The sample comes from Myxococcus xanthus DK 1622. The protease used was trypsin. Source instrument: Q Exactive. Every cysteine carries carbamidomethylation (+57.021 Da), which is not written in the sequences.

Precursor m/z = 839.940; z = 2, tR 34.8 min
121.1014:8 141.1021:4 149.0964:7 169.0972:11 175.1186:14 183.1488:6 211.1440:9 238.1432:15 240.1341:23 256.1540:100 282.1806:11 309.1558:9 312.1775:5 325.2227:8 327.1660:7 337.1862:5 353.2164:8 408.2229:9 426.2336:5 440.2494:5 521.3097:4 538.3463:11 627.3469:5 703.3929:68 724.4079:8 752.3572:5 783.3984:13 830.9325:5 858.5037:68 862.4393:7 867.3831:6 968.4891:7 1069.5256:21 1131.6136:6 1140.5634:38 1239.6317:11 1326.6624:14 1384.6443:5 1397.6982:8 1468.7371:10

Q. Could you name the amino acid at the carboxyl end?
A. Arginine (R)

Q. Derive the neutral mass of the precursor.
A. Take the m/z, subtract 1.00728, multiply what remains by 2, and you get 1677.865 Da.

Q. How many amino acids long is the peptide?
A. A total of 16 residues.

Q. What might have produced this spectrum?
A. IPAASVATEDADLLHR
ID confidence: 99%

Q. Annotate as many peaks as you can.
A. y1 = 175.1186 | y2 = 312.1775 | y4 = 538.3463 | y6 = 724.4079 | y9 = 1069.5256 | y10 = 1140.5634 | y11 = 1239.6317 | y12 = 1326.6624 | y13 = 1397.6982 | y14 = 1468.7371 | y15++ = 783.3984 | b2 = 211.1440 | b3 = 282.1806 | b4 = 353.2164 | b5 = 440.2494 | b6-H2O = 521.3097 | a2 = 183.1488 | a4 = 325.2227 | precursor-H2O++ = 830.9325 | int. PAA = 240.1341 | int. PAAS = 327.1660 | int. PAASV = 426.2336

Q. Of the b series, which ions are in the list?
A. b2, b3, b4 and b5.

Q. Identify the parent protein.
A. Carboxypeptidase Q (MXAN_0100, Q1DG40), residues 235 to 250.

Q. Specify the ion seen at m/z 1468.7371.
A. Assignment for m/z 1468.7371: y14, i.e. the last 14 residues (AASVATEDADLLHR), charge 1+.

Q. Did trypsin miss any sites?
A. The peptide contains none.